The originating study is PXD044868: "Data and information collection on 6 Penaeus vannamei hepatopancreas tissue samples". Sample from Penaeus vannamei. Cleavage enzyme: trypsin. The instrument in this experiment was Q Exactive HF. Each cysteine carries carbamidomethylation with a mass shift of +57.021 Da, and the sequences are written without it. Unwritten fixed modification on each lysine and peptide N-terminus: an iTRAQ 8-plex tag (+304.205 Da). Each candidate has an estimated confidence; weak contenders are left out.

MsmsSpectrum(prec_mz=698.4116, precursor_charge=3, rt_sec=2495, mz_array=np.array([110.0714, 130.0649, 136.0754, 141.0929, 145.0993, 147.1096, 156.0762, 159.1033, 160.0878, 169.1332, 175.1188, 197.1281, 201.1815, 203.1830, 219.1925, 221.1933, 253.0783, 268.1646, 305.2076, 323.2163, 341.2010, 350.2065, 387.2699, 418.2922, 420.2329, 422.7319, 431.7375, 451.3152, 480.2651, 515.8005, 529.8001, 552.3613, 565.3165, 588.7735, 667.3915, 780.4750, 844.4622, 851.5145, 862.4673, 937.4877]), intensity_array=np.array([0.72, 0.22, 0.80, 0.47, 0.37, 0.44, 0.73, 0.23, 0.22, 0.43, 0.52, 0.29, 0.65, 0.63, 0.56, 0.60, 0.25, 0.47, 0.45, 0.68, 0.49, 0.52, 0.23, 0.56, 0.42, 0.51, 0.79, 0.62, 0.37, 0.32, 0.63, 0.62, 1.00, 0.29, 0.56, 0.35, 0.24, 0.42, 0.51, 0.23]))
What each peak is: y1 = 451.3152, y2 = 552.3613, y3 = 667.3915, y4 = 780.4750, y5 = 851.5145, b1 = 418.2922, b4²⁺ = 350.2065, b5 = 862.4673, b5²⁺ = 431.7375, b6²⁺ = 480.2651, b7²⁺ = 529.8001, b8²⁺ = 565.3165, b4-H2O²⁺ = 341.2010, b5-H2O = 844.4622, b5-H2O²⁺ = 422.7319, internal PV-CO = 169.1332, internal PV = 197.1281, internal PVA = 268.1646, Imm-H = 110.0714, Imm-Y = 136.0754
Interpretation: IGHSYPVAIALDTK
Confidence: high
Modified residues: only the fixed ones | Elemental formula: C82[13C]14H157N23[15N]2O26 | Mass error: -0.6 ppm | Explained intensity: 56% | Bonds covered: 11 of 13 | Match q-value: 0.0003 | Precursor neutral mass: 2092.213 Da | Residues the ladder does not order: G2-S4